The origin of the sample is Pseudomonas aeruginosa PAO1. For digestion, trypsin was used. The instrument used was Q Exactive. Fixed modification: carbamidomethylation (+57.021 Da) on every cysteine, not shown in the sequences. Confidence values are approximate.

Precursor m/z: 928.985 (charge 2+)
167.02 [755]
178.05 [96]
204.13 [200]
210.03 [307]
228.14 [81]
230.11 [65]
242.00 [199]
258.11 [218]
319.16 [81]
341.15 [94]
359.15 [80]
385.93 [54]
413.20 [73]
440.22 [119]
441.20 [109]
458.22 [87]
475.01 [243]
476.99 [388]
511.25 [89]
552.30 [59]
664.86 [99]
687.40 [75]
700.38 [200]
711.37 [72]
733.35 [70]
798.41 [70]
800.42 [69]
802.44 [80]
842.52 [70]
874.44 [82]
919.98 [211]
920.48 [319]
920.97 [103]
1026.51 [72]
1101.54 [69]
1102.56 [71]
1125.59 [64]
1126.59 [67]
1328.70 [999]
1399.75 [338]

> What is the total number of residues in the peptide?
The peptide is 18 residues long.

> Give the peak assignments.
204.13: y2 +GK, 319.16: y3 +D, 687.40: y7, 802.44: y8 +D, 1328.70: y13, 664.86: y13(2+), 1399.75: y14 +A, 700.38: y14(2+), 800.42: y16(2+) +TV, 258.11: b2 +QE, 359.15: b3 +T, 458.22: b4 +V, 798.41: b8, 341.15: b3-18, 440.22: b4-18, 441.20: b4-17, 511.25: b5-18, 711.37: b14-18(2+), 230.11: a2, 919.98: p-18(2+), 920.48: p-17(2+)

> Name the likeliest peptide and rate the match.
QETVAPATEKDGVLVDGK
Confidence: near certain, 99%

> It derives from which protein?
Lipoprotein (PA5359, Q9HTJ9), residues 46 to 63.

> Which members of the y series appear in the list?
y2, y3, y7, y8, y13, y14 and y16.